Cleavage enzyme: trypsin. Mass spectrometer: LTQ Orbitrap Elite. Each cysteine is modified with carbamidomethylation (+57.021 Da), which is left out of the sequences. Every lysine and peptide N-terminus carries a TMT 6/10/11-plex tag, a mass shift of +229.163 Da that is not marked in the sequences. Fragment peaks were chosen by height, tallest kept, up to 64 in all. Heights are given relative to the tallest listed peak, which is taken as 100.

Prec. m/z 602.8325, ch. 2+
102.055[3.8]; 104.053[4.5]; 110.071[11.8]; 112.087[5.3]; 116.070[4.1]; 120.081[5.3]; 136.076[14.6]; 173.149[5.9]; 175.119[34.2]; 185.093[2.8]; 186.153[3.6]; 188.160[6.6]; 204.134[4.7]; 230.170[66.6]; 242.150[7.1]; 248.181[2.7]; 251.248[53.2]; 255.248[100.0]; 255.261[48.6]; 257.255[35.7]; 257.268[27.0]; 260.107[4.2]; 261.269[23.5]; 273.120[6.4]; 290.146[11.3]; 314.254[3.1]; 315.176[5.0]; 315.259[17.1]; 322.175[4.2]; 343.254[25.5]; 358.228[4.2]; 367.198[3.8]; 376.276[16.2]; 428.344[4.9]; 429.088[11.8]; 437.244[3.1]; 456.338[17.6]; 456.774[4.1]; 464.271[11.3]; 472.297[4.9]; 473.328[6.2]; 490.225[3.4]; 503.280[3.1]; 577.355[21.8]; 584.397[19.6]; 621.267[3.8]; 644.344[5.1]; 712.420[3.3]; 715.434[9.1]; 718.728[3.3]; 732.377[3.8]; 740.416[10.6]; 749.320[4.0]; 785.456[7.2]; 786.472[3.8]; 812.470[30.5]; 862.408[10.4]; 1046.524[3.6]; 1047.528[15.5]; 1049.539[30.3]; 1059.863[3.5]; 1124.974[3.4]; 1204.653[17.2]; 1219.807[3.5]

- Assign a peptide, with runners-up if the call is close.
  1) LIQMAEDR (confidence 0.99)

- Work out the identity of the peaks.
  whole tag 230.170 | y1 175.119 | b1 343.254 | b3 584.397 | b2 456.338 | precursor 1204.653 | a1 315.259 | y2 290.146 | y7 862.408 | b4 715.434 | y2-NH3 273.120 | imm R-NH3 112.087 | a2 428.344 | imm M 104.053 | y6 749.320 | b5 786.472 | imm E 102.055 | y5 621.267 | y4 490.225